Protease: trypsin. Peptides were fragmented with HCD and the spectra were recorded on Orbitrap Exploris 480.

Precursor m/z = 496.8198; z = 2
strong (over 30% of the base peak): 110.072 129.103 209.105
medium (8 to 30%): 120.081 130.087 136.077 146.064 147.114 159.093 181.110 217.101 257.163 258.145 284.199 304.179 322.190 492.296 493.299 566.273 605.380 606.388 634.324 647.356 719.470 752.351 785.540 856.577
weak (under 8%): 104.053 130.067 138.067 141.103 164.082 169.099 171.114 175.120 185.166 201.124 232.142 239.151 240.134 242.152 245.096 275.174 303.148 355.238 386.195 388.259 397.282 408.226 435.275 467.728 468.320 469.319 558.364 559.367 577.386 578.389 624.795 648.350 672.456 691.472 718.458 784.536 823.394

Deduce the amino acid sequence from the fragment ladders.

Since the precursor at m/z 496.8198 has charge 2+, its neutral mass is 991.625 Da.

Here is the y series, read from the C-terminus and starting from water plus a proton (19.018):
y1 147.114: +128.096 = K
y2 275.174: +128.060 = Q
y3 388.259: +113.085 = L/I
y5 558.364: +170.105 = tentatively A + V, or G + L/I, order unknown
y7 784.536: +226.172 = tentatively L/I + L/I
From the last y ion up to MH+: 208.10 = tentatively A + H, order unknown

The b ions, taken from the N-terminus, build up from a proton (1.007):
b2 209.105: +208.098 = tentatively A + H, order unknown
b3 322.190: +113.085 = L/I
b4 435.275: +113.085 = L/I
b5 492.296: +57.021 = G
b6 605.380: +113.084 = L/I
End of the b ladder to MH+ - H2O: 369.24 = a gap, left open

From these steps alone: <208.098>LLGLLQK. Leu and Ile weigh the same, so both are written L.

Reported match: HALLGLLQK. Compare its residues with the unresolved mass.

HA accounts for the 208.098 gap (calc. 208.096).
Whole peptide: calculated 991.618 Da, measured 991.625.

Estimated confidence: 0.99
Fragment annotation: 147.114 -> y(1) | 275.174 -> y(2) | 388.259 -> y(3) | 558.364 -> y(5) | 784.536 -> y(7) | 209.105 -> b(2) | 322.190 -> b(3) | 435.275 -> b(4) | 492.296 -> b(5) | 605.380 -> b(6) | 129.103 -> y(1)-H2O | 130.087 -> y(1)-NH3 | 257.163 -> y(2)-H2O | 258.145 -> y(2)-NH3 | 304.179 -> b(3)-H2O | 181.110 -> a(2) | 577.386 -> a(6) | 171.114 -> int. LG | 242.152 -> int. LQ | 284.199 -> int. LLG | 355.238 -> int. LLQ | 397.282 -> int. LLGL | 110.072 -> Imm-H